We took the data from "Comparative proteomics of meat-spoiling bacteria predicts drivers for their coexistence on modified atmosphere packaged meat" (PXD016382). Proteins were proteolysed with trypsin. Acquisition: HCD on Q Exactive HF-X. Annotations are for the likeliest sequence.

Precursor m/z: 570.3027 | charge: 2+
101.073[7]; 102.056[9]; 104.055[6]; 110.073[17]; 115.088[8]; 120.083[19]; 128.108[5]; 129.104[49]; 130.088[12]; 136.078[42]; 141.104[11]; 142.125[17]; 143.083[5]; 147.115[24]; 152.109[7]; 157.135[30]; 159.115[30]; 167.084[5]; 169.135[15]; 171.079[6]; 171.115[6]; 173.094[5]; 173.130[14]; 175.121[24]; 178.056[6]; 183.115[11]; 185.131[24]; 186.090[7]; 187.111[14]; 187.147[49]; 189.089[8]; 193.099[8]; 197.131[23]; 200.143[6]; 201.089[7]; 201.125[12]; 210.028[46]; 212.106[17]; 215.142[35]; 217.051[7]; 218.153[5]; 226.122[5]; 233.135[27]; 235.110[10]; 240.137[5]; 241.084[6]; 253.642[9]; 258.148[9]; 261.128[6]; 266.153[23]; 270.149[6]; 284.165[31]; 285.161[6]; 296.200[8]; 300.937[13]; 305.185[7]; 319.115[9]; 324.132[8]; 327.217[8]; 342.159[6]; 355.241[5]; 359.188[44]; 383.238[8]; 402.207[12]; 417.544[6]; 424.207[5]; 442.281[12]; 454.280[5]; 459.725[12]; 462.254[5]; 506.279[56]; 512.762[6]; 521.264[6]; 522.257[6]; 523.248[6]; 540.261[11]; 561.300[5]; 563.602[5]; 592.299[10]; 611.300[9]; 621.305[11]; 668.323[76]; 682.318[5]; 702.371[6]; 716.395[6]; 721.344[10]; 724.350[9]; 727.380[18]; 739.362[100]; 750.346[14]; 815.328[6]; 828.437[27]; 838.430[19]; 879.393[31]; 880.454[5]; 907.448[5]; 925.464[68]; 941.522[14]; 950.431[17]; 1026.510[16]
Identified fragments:
175.121  y1
540.261  y3
611.300  y4
668.323  y5
739.362  y6
838.430  y7
925.464  y8
1026.510  y9
215.142  b2
359.188  y2-18
907.448  y8-18
197.131  b2-18
284.165  b3-18
383.238  b4-18
187.147  a2
561.300  precursor-18^2+
240.137  int(SVA-18)
258.148  int(SVA)
136.078  imm(Y)
Possible sequences: {"LTSVAGAYW(ox)R": "more likely than not, 75%"}
Observed mass: 1138.591 Da